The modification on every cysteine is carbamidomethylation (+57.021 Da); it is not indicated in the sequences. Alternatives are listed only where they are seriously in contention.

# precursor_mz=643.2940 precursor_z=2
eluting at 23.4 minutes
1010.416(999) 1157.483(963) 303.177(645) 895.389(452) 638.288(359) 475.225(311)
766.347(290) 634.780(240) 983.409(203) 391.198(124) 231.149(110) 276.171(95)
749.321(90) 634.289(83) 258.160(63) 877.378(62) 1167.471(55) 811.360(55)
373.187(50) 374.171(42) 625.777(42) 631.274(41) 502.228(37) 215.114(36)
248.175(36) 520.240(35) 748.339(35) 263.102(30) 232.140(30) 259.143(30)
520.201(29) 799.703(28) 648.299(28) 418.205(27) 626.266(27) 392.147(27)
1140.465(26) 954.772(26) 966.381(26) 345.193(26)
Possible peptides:
1. KFDEQYGDAGR | 99%
PTMs: none | Formula: C55H80N16O20 | Calculated monoisotopic mass: 1284.5735 Da | Share of listed intensity explained: 95% | Bond coverage: 9 of 10 | Source protein: AAA+ ATPase domain-containing protein (CTHT_0001250, G0RZ07) | Protein positions: 1068-1078 | Precursor neutral mass: 1284.573 Da | Order not fixed by the main ion series: G10-R11
Peaks accounted for:
215.114,y2-NH3
232.140,y2
248.175,a2
258.160,b2-H2O
259.143,b2-NH3
263.102,internal FD
276.171,b2
303.177,y3
373.187,b3-H2O
374.171,b3-NH3
391.198,b3
392.147,internal FDE
418.205,y4
475.225,y5
502.228,b4-H2O
520.201,internal FDEQ
520.240,b4
631.274,b5-NH3
634.289,precursor-H2O(2+)
634.780,precursor-NH3(2+)
638.288,y6
648.299,b5
748.339,y7-H2O
749.321,y7-NH3
766.347,y7
811.360,b6
877.378,y8-H2O
895.389,y8
966.381,b8-NH3
983.409,b8
1010.416,y9
1140.465,y10-NH3
1157.483,y10

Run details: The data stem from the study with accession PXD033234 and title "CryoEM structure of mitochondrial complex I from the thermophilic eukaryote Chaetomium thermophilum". The specimen is from Thermochaetoides thermophila. Sample conditions: material: purified mitochondrial complex I. The digestion used trypsin. Acquisition: HCD on Orbitrap Fusion Lumos.